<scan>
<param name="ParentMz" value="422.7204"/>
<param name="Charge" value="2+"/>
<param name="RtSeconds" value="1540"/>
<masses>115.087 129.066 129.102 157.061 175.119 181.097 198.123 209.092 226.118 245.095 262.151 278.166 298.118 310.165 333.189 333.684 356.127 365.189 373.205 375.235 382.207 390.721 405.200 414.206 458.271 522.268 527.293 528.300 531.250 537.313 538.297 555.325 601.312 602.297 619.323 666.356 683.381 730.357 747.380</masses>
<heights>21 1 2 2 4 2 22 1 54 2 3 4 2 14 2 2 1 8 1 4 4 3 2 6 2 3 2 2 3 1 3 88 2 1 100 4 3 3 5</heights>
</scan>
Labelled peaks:
y1: 175.119
y2: 262.151
y3: 375.235
y4: 522.268
y5: 619.323
y5 2+: 310.165
y6: 747.380
b2: 226.118
y4-CH4SO: 458.271
y5-CH4SO: 555.325
y5-H2O: 601.312
y5-NH3: 602.297
y5-CH4SO 2+: 278.166
y6-CH4SO: 683.381
y6-NH3: 730.357
y6-H2O 2+: 365.189
b2-NH3: 209.092
a2: 198.123
p-CH4SO 2+: 390.721
p-NH3 2+: 414.206
int(PM(ox)): 245.095
Leading candidate: PQPM(ox)ISR
Conf.: high, 99%
Other candidates: nothing close
Modifications: oxidation on M4; Chemical formula: C35H61N11O11S; Precursor error: -1.2 ppm; Explained intensity: 85%; Cleavages seen: 6 of 6; Protein: SLAIN motif-containing protein 2 (SLAIN2, Q9P270); Location: 378-384; Observed mass: 843.426 Da

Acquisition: Origin (species): Homo sapiens. Dissociation method: HCD.